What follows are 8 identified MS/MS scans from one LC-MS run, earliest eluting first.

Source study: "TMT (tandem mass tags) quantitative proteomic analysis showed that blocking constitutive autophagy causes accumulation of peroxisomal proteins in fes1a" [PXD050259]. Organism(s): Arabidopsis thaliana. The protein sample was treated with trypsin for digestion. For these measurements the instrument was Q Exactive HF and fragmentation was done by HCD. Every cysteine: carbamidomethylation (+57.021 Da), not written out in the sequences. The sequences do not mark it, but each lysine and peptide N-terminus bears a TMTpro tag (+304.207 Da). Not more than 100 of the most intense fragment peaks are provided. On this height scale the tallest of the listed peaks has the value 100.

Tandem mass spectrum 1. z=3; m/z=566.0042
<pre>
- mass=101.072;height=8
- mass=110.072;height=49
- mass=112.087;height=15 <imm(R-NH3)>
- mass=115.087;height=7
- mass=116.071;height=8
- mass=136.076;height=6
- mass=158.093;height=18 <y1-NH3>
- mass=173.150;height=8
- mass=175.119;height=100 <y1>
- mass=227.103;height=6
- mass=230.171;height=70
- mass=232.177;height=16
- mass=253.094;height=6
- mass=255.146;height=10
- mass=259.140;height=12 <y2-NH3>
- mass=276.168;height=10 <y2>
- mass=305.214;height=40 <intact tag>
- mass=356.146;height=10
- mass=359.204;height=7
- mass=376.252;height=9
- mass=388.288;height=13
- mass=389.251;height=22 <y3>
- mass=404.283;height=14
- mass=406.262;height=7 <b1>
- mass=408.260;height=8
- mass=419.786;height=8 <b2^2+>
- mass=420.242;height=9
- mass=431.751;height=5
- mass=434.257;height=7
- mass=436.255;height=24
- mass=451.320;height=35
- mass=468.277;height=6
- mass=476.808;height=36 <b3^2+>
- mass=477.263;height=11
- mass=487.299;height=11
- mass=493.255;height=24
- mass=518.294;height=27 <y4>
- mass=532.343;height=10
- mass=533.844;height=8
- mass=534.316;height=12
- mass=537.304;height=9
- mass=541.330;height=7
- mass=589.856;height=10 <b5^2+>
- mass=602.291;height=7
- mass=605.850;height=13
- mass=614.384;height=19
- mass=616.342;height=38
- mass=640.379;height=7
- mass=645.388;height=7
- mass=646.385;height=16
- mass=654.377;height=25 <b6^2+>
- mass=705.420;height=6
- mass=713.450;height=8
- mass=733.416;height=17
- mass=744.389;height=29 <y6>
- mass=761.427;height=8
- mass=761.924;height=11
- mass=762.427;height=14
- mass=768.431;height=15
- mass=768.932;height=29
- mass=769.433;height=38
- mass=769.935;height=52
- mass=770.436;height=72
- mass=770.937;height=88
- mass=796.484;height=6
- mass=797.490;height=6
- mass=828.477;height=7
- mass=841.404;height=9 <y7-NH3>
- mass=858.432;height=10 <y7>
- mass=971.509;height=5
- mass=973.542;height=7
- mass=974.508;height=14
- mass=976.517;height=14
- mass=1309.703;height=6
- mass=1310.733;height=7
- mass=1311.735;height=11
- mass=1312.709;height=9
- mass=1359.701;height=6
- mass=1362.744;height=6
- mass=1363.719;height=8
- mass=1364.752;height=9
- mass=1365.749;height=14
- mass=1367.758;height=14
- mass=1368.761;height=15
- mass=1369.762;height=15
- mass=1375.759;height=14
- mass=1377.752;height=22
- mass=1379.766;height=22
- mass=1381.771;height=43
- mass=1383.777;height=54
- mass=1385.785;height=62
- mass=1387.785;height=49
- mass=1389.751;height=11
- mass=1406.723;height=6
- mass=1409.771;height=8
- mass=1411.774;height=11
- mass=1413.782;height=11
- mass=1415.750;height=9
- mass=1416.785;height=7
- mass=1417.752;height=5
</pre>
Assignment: TKNPEEITR (secure)
Precursor mass error: +5.6 ppm
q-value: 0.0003
Residues whose order the peaks leave open: P4-E5
Probable second peptide in the scan: VQNSHDVYK, 3+, precursor 566.65. Ions: y1 (451.320) | b2 (532.343) | y2 (614.384) | b3 (646.385) | y3 (713.450) | b4 (733.416) | y4 (828.477)

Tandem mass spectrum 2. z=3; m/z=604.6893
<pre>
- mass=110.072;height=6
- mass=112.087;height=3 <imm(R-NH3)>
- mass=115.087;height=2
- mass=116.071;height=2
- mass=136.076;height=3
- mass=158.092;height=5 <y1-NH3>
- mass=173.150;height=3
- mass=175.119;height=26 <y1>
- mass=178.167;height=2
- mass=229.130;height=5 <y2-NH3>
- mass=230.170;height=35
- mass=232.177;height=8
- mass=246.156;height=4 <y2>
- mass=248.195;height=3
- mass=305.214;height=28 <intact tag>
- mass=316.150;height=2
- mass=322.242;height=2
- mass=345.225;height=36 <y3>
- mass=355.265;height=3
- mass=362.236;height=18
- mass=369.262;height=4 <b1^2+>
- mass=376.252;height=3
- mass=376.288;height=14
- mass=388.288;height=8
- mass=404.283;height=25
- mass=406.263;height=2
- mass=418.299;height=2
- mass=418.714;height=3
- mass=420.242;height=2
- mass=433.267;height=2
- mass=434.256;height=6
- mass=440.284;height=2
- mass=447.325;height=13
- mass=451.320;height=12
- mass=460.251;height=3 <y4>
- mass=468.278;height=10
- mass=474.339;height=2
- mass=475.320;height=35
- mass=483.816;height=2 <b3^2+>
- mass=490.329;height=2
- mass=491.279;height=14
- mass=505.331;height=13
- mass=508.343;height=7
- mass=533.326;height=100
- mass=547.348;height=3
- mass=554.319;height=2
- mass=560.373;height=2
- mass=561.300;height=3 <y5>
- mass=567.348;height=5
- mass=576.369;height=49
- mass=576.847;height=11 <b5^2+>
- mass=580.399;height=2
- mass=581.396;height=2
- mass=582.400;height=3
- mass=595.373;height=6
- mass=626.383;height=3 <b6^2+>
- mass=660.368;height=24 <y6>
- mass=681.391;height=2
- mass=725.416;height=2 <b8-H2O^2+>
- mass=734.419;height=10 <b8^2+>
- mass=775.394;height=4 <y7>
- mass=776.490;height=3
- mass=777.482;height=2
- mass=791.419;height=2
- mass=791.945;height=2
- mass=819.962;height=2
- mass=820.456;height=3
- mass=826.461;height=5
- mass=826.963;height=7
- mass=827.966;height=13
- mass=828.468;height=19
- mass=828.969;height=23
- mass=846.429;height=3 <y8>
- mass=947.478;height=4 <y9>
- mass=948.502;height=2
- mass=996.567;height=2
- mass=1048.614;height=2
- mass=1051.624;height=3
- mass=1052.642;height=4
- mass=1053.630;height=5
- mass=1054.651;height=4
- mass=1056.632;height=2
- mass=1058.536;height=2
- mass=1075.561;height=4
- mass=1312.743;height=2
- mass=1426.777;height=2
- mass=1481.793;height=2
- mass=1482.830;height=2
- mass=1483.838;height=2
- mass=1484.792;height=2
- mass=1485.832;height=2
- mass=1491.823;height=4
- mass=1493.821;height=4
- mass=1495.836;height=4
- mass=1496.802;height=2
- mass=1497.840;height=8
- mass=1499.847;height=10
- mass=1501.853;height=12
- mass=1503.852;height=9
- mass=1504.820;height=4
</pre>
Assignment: KQTADVTDVAR (secure)
Precursor mass error: +3.5 ppm
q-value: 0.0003
Residues whose order the peaks leave open: none

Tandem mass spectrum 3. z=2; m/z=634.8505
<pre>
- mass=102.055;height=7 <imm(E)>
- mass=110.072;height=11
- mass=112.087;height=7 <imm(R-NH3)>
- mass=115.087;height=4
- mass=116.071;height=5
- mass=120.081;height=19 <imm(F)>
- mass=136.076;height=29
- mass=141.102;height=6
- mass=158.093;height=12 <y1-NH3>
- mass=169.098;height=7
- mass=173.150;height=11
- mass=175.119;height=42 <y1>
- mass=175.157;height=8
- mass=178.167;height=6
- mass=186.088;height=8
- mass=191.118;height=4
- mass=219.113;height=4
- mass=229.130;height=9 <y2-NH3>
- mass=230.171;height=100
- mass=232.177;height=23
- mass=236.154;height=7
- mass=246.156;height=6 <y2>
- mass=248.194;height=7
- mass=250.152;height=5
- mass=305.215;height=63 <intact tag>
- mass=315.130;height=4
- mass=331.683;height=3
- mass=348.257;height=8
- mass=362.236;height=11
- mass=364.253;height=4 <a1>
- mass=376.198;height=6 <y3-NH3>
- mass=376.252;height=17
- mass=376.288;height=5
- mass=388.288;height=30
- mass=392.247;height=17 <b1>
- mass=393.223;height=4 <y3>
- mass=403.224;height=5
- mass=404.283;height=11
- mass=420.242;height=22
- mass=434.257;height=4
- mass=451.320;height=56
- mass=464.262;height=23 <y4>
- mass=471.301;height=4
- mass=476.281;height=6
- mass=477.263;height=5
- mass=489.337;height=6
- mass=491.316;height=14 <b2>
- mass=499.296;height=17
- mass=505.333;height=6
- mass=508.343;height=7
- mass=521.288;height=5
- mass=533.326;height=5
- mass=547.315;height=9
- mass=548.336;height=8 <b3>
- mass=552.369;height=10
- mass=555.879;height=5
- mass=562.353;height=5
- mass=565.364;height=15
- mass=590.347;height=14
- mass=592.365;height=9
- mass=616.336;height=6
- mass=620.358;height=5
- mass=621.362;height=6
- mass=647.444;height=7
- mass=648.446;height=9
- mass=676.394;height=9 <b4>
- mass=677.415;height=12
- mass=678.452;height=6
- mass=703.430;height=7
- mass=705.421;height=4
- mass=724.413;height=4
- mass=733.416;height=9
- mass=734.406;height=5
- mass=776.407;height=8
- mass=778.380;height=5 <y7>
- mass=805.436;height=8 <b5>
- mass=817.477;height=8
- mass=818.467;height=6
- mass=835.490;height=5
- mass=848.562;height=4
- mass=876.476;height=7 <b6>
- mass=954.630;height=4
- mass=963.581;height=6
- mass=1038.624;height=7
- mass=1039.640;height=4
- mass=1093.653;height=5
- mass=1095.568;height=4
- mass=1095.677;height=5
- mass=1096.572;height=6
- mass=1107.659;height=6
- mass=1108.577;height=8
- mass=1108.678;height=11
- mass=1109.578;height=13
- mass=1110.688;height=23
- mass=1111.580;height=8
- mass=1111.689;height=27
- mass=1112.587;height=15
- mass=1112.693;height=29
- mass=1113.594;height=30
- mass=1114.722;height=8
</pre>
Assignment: SVGQEAFAR (secure)
Precursor mass error: +1.5 ppm
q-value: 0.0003
Residues whose order the peaks leave open: none

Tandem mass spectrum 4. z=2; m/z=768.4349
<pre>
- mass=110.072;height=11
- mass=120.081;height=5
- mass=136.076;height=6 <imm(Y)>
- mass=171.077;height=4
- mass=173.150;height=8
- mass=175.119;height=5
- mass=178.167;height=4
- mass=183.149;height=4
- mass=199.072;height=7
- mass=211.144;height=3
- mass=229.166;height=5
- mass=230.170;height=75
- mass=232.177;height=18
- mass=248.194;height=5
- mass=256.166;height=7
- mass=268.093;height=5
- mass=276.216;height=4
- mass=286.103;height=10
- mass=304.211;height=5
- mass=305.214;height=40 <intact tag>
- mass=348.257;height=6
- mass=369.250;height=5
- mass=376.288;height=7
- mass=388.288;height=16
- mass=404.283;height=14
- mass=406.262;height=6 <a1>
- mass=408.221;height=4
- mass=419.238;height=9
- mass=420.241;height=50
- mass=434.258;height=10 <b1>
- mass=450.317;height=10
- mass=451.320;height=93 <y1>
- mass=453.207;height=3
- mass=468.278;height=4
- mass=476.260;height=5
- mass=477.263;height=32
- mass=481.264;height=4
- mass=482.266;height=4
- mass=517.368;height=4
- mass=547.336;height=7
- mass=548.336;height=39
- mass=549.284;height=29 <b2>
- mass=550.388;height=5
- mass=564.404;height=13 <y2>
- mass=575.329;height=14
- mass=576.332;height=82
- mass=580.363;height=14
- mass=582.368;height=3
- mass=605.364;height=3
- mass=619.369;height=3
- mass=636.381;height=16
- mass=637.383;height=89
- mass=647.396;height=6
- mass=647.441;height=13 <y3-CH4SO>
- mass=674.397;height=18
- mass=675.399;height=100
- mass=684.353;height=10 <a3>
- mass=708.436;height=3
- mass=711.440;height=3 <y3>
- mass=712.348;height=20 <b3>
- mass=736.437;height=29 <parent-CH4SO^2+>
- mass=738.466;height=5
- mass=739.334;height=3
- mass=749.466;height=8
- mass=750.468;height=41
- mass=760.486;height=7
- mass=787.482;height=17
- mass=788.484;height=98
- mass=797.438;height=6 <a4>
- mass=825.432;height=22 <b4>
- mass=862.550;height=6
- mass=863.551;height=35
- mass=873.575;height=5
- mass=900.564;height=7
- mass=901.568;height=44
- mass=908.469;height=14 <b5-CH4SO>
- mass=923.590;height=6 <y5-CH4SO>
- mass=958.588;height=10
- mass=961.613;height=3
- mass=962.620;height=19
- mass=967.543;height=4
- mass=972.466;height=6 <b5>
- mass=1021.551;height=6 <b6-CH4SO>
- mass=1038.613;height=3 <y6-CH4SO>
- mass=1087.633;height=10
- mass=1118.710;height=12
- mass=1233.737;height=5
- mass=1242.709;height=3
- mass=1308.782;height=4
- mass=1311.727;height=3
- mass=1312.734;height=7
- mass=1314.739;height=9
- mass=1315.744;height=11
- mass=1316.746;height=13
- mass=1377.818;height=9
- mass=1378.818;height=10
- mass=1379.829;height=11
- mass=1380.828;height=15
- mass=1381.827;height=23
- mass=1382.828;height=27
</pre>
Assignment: EDYLM[+15.9949]IK (probable)
Precursor mass error: -0.6 ppm
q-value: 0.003
Residues whose order the peaks leave open: none

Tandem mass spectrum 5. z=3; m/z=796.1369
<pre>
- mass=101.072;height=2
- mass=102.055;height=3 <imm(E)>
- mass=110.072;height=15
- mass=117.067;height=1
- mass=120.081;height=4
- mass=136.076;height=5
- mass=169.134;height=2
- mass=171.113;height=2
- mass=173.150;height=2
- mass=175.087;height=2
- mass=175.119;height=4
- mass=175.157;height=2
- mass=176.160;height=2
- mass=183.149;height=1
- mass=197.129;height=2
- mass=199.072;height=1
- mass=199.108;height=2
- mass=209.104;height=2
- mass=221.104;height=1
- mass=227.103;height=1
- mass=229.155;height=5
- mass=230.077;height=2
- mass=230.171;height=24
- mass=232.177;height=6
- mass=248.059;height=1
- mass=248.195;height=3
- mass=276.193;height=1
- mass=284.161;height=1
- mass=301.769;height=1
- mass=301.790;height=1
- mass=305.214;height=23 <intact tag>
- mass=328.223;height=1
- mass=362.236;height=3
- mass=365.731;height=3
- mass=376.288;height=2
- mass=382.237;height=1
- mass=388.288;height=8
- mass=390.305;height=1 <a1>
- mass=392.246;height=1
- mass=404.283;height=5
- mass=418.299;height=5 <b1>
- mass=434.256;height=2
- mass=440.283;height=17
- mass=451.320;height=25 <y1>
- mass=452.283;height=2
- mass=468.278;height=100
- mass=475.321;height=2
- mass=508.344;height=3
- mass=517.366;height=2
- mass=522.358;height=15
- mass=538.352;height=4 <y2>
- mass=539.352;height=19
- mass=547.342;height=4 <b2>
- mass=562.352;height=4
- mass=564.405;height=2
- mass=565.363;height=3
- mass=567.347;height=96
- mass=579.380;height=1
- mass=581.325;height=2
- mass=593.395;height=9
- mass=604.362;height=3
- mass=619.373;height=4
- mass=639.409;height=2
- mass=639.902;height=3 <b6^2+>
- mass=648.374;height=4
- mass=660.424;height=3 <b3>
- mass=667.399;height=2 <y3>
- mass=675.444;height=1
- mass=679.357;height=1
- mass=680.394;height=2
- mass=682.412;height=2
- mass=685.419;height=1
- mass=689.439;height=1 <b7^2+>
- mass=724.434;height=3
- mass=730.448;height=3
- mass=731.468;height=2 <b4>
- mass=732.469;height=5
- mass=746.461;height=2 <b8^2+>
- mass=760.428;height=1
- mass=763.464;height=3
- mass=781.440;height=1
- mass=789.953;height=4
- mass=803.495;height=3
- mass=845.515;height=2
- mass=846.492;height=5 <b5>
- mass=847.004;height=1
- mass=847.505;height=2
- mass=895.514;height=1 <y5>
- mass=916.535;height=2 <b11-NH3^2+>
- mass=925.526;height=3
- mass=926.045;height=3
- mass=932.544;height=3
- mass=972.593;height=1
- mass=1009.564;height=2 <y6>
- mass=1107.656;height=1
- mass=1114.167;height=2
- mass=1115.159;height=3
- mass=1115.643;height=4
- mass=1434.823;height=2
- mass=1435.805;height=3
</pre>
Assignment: LELADKVNVEESK (probable)
Precursor mass error: -2.0 ppm
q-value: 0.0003
Residues whose order the peaks leave open: V9-E10

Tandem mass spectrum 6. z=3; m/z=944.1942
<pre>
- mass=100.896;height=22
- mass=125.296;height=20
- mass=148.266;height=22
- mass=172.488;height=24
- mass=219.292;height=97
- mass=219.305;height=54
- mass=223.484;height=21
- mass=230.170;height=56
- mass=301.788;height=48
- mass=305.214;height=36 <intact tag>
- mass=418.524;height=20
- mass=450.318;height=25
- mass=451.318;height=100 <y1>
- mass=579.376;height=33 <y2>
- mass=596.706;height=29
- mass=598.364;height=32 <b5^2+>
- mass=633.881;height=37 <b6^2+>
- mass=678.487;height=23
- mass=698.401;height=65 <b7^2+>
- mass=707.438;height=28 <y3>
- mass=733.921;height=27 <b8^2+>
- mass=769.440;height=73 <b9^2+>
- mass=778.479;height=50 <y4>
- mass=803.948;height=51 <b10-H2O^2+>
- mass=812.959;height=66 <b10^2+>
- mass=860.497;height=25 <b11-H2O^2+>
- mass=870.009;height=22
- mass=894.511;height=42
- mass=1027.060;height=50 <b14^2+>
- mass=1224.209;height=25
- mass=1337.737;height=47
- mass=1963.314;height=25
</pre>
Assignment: LSEKEAEAASLAEDAQQK (secure)
Precursor mass error: +2.3 ppm
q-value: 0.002
Residues whose order the peaks leave open: L1-E5, L11-D14

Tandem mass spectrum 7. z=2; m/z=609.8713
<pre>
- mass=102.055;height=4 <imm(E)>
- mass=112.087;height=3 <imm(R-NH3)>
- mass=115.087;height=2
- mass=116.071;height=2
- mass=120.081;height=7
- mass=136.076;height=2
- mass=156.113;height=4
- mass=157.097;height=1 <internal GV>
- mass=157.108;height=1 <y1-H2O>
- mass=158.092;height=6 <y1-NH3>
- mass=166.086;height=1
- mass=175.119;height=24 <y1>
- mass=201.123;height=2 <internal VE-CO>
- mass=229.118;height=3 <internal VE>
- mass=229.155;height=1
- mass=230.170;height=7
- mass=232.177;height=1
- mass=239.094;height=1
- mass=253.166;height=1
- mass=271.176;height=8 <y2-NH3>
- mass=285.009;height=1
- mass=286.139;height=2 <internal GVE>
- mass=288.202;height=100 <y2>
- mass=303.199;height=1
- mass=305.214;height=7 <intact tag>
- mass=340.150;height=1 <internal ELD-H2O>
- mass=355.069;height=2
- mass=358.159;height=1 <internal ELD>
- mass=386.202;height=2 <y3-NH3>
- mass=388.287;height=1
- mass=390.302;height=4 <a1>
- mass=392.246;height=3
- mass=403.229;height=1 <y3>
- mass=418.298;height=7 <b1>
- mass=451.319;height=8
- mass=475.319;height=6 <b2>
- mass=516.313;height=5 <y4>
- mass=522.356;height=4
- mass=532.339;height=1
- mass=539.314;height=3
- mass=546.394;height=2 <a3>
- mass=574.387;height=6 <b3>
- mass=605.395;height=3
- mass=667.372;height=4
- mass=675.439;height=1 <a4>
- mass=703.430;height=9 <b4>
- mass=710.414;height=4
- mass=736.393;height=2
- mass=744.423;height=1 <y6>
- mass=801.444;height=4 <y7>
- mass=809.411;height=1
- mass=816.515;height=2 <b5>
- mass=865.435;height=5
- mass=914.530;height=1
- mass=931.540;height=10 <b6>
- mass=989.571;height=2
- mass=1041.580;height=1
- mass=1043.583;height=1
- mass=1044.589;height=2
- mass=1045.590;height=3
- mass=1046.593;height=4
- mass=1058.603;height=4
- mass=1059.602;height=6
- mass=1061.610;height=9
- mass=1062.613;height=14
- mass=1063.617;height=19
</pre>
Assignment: LGVELDLR (secure)
Precursor mass error: -2.0 ppm
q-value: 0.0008
Protein match: Peroxiredoxin-2E, chloroplastic (PRXIIE, Q949U7)
Residues whose order the peaks leave open: none

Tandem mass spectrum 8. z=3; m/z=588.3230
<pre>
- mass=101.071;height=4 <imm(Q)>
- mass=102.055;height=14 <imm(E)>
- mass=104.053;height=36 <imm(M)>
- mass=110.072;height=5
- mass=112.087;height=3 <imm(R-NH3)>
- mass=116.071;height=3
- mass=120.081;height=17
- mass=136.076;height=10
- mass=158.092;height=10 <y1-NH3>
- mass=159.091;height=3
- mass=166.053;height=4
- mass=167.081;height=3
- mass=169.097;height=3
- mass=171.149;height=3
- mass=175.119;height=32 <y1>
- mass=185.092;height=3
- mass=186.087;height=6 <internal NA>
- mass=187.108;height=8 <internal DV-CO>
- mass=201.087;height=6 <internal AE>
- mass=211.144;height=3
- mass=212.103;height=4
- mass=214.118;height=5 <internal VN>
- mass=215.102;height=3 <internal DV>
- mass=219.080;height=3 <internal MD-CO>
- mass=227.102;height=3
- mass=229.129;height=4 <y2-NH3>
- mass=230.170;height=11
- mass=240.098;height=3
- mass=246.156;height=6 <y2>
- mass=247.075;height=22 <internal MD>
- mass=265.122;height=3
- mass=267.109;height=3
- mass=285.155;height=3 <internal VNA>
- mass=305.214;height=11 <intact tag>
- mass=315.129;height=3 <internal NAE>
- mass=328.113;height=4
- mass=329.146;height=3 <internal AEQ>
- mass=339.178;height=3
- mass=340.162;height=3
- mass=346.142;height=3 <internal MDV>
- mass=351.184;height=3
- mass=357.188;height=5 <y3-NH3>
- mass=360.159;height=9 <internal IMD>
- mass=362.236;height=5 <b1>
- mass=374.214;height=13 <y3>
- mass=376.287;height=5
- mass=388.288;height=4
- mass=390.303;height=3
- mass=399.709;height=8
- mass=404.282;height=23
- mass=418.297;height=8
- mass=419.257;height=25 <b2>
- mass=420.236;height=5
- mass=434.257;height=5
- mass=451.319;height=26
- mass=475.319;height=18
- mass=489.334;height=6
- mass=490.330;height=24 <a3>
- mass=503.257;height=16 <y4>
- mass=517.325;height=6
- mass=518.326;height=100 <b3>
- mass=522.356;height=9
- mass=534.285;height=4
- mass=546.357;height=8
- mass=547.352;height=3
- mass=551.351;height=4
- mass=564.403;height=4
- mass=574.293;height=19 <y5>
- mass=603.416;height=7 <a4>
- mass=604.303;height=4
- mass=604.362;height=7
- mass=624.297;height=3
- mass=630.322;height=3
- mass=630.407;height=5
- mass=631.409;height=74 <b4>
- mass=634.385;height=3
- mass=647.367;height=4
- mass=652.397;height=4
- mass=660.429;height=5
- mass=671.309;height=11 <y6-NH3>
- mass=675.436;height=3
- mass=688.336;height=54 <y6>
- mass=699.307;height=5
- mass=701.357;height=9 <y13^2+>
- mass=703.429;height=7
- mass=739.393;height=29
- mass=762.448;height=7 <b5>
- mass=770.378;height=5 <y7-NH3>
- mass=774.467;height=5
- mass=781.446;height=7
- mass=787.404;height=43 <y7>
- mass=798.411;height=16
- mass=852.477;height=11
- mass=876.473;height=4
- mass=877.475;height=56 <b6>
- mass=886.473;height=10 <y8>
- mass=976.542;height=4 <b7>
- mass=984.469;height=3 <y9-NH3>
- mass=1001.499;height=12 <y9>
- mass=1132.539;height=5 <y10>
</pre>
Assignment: GGVIMDVVNAEQAR (secure)
Precursor mass error: +5.9 ppm
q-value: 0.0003
Residues whose order the peaks leave open: none